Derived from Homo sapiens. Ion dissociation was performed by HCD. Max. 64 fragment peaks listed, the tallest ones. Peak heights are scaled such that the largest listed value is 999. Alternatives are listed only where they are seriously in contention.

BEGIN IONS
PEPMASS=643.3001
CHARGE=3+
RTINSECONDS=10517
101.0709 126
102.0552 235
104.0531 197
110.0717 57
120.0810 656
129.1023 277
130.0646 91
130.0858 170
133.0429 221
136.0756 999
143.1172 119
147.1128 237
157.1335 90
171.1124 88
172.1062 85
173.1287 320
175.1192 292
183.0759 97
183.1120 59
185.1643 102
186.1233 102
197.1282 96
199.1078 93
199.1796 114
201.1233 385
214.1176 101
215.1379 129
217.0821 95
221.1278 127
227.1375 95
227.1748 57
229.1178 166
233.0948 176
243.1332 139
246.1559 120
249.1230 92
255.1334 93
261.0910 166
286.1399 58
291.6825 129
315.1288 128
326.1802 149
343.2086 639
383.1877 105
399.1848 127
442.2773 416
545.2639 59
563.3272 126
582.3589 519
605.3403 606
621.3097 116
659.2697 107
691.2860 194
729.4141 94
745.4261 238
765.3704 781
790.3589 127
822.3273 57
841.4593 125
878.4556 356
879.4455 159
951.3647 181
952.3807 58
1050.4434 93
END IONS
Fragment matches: immonium Y (136.0756), y6 (765.3704), y3 (343.2086), y5 (605.3403), y4 (442.2773), int EV-CO (201.1233), y7 (878.4556), y1 (175.1192), immonium E (102.0552), immonium C(cam) (133.0429), immonium M (104.0531), a2 (233.0948), b2 (261.0910), int EV (229.1178), y3-NH3 (326.1802), int PTEA (399.1848), y2 (246.1559), b6 (659.2697), y6²⁺ (383.1877), int VP (197.1282), int PT (199.1078), b9 (1050.4434), int PT-CO (171.1124), y3²⁺ (172.1062), b7 (822.3273)
Shortlist:
  MEPTEAYEVLC[Carbamidomethyl]YVPAR (high)
Mods: carbamidomethylation on C11; Chemical formula: C85H130N20O27S2; Calculated monoisotopic mass: 1926.8856 Da; Precursor mass error: -3.7 ppm; Intensity explained: 54%; Protein: Coatomer subunit gamma-1 (COPG1, Q9Y678); Protein's organism: Homo sapiens; Precursor neutral mass: 1926.878 Da